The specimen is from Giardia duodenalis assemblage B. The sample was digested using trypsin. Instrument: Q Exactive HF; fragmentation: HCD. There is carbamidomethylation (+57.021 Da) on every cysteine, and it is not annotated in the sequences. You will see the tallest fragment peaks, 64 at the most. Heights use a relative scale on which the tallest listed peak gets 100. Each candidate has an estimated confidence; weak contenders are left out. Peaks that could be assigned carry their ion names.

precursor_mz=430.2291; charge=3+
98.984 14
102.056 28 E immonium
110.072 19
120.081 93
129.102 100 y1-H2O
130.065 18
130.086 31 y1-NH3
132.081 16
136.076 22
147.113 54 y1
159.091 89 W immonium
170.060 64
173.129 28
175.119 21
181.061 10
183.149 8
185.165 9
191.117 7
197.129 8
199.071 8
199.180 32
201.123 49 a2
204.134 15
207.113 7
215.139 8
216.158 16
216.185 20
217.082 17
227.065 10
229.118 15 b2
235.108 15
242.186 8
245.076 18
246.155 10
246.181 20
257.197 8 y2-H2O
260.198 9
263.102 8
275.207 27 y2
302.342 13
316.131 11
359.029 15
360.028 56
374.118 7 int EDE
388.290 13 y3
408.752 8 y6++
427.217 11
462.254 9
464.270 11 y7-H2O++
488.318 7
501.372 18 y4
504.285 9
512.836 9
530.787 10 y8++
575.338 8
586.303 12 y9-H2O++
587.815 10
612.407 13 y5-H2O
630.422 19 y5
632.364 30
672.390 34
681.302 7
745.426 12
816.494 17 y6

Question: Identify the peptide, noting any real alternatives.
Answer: VEDEWELIKK 99%

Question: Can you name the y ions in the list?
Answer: y1, y2, y3, y4, y5, y6 and y8.

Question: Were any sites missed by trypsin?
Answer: It contains 1, located after K9.

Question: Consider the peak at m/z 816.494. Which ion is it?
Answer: Peak m/z 816.494 -> y6: the last 6 residues (WELIKK), charge 1+.

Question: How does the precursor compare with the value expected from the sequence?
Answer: The m/z calculates to 430.2310, so the error is -4.3 ppm.